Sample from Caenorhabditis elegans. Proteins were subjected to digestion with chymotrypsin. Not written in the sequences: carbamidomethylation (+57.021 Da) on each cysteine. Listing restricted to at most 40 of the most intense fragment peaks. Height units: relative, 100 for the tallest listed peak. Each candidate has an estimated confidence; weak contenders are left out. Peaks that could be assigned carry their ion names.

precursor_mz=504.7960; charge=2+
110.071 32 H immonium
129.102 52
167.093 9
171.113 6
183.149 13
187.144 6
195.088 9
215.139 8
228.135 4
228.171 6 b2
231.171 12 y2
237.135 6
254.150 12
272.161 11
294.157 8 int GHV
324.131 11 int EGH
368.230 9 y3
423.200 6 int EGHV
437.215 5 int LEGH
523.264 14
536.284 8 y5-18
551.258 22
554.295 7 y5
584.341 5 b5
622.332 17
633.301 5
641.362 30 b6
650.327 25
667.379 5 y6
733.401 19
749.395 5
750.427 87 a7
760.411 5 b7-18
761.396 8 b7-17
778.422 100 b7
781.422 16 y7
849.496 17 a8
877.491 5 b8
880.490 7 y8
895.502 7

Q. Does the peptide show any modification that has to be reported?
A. None to report.

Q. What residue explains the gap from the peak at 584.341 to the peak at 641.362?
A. The interval measures 57.021 and matches glycine (G), residue mass 57.021.

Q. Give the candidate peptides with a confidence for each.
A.
1. KVNLEGHVL 0.99